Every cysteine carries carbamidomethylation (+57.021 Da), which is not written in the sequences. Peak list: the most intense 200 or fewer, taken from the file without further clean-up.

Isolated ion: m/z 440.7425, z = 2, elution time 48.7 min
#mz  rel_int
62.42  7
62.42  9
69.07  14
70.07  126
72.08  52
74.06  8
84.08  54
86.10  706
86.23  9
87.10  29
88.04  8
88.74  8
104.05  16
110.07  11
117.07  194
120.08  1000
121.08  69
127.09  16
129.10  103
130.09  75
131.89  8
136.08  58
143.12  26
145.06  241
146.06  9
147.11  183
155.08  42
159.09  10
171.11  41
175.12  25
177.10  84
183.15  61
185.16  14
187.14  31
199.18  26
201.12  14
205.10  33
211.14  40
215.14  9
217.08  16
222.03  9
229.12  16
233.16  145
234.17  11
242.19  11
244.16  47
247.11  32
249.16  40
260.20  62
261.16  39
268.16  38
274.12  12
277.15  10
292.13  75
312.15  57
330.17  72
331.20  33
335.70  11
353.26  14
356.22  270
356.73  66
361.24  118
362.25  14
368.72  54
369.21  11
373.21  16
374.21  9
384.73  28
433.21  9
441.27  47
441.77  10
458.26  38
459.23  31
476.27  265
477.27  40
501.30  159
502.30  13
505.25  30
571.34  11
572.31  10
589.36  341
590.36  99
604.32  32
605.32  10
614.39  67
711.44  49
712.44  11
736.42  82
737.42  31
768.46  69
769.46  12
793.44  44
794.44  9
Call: SGFIDTIK - high
Modified residues: none | Formula: C40H65N9O13 | Monoisotopic mass: 879.4702 Da | From protein: EF-hand domain-containing protein (100119246, A0A7M7IKZ4) | Position in protein: 23-30 | Organism: Nasonia vitripennis | Observed mass: 879.470 Da | Order not fixed by the main ion series: none
Peak assignments:
ion	m/z
imm(T)	74.06
imm(K-17)	84.08
imm(L/I)	86.10
imm(L/I)+i	87.10
imm(D)	88.04
a2	117.07
imm(F)	120.08
imm(F)+i	121.08
y1-18	129.10
y1-17	130.09
b2	145.06
b2+i	146.06
y1	147.11
int. GF-28	177.10
int. TI-28	187.14
int. ID-28	201.12
int. GF	205.10
int. TI	215.14
int. DT	217.08
int. ID	229.12
int. FI-28	233.16
int. FI-28+i	234.17
y2-18	242.19
y2	260.20
int. FI	261.16
b3-18	274.12
b3	292.13
int. IDT-18	312.15
int. IDT	330.17
y3	361.24
y3+i	362.25
y6^2	368.72
y6^2+i	369.21
y4-18	458.26
y4	476.27
y4+i	477.27
y5-18	571.34
y5	589.36
y5+i	590.36
y6	736.42
y6+i	737.42
y7	793.44
y7+i	794.44

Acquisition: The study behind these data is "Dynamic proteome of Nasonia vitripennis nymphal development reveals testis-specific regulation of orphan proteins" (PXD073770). Derived from Nasonia vitripennis. The peptides come from proteins digested with trypsin. Acquired on Q Exactive HF.